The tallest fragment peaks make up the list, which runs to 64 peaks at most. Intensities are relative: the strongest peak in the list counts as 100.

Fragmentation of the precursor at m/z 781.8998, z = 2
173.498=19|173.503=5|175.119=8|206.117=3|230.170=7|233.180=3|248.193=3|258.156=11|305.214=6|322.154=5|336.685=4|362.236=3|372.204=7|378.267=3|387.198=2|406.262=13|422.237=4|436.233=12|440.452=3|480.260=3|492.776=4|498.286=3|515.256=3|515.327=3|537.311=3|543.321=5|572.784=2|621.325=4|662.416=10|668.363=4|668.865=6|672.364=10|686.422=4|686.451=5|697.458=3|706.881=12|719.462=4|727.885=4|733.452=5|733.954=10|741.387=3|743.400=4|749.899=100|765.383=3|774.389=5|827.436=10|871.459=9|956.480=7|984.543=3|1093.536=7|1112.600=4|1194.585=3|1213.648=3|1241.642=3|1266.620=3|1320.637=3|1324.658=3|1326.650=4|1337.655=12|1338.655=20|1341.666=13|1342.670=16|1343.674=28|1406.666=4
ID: [TMTpro]-THEAQIQEM[Oxidation]R
Est. probability: 99%
Could also be: none
PTMs: a TMTpro tag on the N-terminus and oxidation on M9; Calculated mass: 1561.7843 Da; Precursor mass error: +0.5 ppm; Matched intensity: 48%; Cleavages seen: 9 of 9; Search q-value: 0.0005; Organism: Rattus norvegicus; Neutral mass: 1561.785 Da
Ion assignments:
175.119,y1
322.154,y2
406.262,b1
543.321,b2
672.364,b3
743.400,b4
871.459,b5
436.233,b5²⁺
984.543,b6
492.776,b6²⁺
1112.600,b7
1241.642,b8
621.325,b8²⁺
258.156,y2-CH4SO
387.198,y3-CH4SO
515.256,y4-CH4SO
827.436,y7-CH4SO
956.480,y8-CH4SO
1093.536,y9-CH4SO
378.267,a1
515.327,a2
1213.648,a8
749.899,parent-CH4SO²⁺
305.214,whole tag

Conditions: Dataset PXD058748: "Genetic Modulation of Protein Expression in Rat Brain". Organism(s): Rattus norvegicus. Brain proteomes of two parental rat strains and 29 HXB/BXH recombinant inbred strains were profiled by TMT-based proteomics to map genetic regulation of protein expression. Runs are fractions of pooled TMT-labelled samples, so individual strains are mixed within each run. Conditions of this sample: material: whole brain. Digestion of the proteins employed trypsin. The spectra come from Orbitrap Fusion, and fragmentation was by HCD.